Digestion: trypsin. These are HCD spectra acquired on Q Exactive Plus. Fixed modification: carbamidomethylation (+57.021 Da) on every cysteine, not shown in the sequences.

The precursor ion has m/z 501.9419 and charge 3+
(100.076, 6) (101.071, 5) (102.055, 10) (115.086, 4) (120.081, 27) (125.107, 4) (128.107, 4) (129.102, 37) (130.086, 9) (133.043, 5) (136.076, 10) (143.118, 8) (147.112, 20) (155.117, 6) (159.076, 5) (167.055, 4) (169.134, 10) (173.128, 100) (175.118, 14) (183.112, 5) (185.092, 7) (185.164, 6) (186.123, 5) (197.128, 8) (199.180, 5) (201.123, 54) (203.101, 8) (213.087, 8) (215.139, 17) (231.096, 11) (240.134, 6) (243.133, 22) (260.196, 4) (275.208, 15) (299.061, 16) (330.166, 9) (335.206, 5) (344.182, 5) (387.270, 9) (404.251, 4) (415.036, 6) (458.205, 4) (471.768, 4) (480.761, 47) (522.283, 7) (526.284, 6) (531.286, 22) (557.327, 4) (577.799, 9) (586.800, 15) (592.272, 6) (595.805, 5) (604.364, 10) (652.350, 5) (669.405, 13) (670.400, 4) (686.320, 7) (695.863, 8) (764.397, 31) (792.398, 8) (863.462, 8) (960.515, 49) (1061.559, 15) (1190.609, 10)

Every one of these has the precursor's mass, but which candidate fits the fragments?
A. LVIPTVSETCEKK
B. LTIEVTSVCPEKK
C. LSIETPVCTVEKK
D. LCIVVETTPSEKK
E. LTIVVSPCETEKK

Choice C, LSIETPVCTVEKK. Matched b and y fragment ions: 4 for A, 5 for B, 15 for C, 4 for D and 5 for E.

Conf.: 99%
Peak annotations:
| m/z | ion |
|---|---|
| 102.06 | immonium E |
| 129.10 | y1-18 |
| 130.09 | y1-17 |
| 133.04 | immonium C(cam) |
| 147.11 | y1 |
| 169.13 | int. PV-28 |
| 173.13 | a2 |
| 183.11 | b2-18 |
| 197.13 | int. PV |
| 201.12 | b2 |
| 203.10 | int. ET-28 |
| 213.09 | int. ET-18 |
| 215.14 | int. IE-28 |
| 231.10 | int. ET |
| 243.13 | int. IE |
| 275.21 | y2 |
| 330.17 | int. SIE |
| 344.18 | int. IET |
| 404.25 | y3 |
| 458.21 | int. TPVC |
| 480.76 | y8^2 |
| 522.28 | y9-18^2 |
| 526.28 | b5-18 |
| 531.29 | y9^2 |
| 586.80 | y10-18^2 |
| 595.81 | y10^2 |
| 604.36 | y5 |
| 652.35 | y11^2 |
| 686.32 | int. PVCTVE |
| 695.86 | y12^2 |
| 764.40 | y6 |
| 863.46 | y7 |
| 960.52 | y8 |
| 1061.56 | y9 |
| 1190.61 | y10 |